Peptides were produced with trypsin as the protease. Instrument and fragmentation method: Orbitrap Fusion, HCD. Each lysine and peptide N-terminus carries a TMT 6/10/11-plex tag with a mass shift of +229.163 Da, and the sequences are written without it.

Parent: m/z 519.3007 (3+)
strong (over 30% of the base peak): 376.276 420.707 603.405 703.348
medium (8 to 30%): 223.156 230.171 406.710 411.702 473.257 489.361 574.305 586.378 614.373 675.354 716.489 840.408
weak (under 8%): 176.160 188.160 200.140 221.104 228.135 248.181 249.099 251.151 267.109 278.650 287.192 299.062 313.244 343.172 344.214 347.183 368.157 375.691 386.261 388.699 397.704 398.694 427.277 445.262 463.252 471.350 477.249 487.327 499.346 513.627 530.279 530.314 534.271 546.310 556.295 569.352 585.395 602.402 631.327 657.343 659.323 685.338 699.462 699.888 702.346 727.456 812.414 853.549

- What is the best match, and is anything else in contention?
  GGETEHINLK (99%)

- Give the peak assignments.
  - 703.35: b5
- 603.41: y3
- 420.71: b6^2+
- 376.28: y1
- 675.35: a5
- 489.36: y2
- 230.17: cleaved tag
- 574.31: b4
- 716.49: y4
- 473.26: b3
- 840.41: b6
- 586.38: y3-NH3
- 411.70: b6-H2O^2+
- 223.16: int(HI-CO)
- 534.27: b8^2+
- 556.30: b4-H2O
- 546.31: a4
- 685.34: b5-H2O
- 812.41: a6
- 445.26: a3
- 267.11: int(EH)
- 427.28: y5^2+
- 251.15: int(HI)
- 477.25: b7^2+
- 249.10: int(EH-H2O)
- 228.14: int(IN)
- 344.21: b2
- 513.63: precursor-NH3^3+
- 699.46: y4-NH3
- 200.14: int(IN-CO)
- 287.19: b1
- 853.55: y5
- 585.40: y3-H2O
- 471.35: y2-H2O
- 368.16: int(TEH)

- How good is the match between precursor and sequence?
  Theoretical m/z = 519.2997, thus error = +2.0 ppm.

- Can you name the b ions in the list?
  b1, b2, b3, b4, b5, b6, b7 and b8.

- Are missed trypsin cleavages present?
  The peptide contains none.

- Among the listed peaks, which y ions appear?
  y1, y2, y3, y4 and y5.